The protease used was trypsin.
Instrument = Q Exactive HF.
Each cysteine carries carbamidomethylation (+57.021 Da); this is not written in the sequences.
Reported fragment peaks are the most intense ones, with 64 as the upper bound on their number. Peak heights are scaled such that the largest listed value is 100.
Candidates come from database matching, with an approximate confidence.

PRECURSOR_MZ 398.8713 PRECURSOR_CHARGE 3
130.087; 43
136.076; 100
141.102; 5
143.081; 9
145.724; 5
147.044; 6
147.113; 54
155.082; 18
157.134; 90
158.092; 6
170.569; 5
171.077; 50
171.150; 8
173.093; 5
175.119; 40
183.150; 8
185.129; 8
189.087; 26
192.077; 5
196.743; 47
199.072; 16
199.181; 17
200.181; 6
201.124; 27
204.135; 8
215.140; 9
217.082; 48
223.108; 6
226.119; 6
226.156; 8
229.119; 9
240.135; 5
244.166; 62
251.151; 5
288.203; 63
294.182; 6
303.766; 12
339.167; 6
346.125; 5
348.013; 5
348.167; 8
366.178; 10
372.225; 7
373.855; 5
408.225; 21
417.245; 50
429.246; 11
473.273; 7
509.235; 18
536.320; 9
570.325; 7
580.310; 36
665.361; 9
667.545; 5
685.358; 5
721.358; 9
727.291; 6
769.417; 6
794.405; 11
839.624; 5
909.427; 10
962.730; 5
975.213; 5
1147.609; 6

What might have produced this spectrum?
AITDEEKNFK
Chance of being right: 99%
Competing matches: none in contention

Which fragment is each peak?
157.134 (a(2)); 147.113 (y(1)); 130.087 (y(1)-NH3); 408.225 (y(3)); 794.405 (y(6)); 909.427 (y(7)); 665.361 (y(5)); 536.320 (y(4)); 185.129 (b(2)); 294.182 (y(2)); 346.125 (int. TDE)

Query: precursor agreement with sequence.
The calculated value is m/z 398.8715, and the resulting error is -0.6 ppm.

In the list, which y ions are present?
y1, y2, y3, y4, y5, y6 and y7.

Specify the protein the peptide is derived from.
60S ribosomal protein L13 (RPL13, F6ZX61), residues 168 to 177.